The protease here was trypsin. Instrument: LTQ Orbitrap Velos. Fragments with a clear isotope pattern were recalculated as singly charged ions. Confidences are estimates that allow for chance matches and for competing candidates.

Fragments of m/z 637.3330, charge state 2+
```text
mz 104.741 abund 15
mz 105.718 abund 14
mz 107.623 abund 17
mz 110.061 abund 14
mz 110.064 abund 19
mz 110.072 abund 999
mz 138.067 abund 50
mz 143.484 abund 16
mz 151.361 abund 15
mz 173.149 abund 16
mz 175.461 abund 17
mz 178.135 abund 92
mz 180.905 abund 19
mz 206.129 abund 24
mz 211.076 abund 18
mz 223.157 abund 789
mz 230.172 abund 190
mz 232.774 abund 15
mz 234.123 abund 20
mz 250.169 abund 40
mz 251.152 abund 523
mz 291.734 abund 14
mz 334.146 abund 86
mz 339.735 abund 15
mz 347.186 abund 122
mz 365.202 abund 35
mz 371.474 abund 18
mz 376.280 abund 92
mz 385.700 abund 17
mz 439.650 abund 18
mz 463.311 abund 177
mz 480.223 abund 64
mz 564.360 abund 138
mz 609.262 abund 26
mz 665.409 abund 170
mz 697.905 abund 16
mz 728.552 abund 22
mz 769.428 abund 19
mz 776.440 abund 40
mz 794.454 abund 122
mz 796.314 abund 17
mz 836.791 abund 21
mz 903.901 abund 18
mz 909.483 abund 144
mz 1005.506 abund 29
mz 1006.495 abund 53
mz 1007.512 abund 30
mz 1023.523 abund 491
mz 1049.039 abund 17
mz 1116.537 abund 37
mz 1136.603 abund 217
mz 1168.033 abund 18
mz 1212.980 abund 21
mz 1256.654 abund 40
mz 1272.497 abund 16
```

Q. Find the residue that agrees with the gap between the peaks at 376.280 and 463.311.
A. Delta = 87.031; match: serine (S) (residue mass 87.032).

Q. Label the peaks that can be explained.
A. 376.280 = y1 | 463.311 = y2 | 564.360 = y3 | 665.409 = y4 | 794.454 = y5 | 909.483 = y6 | 1023.523 = y7 | 1136.603 = y8 | 251.152 = b2 | 365.202 = b3 | 480.223 = b4 | 609.262 = b5 | 776.440 = y5-H2O | 1005.506 = y7-H2O | 1006.495 = y7-NH3 | 347.186 = b3-H2O | 223.157 = a2 | 110.072 = H immonium | 230.172 = intact tag

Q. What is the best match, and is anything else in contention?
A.
1. HLNDETTSK[TMT6plex] (99%)

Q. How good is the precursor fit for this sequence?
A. That is an error of +0.1 ppm, since the calculated m/z is 637.3329.

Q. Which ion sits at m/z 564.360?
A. For m/z 564.360, the assignment is y3: the last 3 residues (TSK), charge 1+.

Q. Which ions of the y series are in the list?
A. y1, y2, y3, y4, y5, y6, y7 and y8.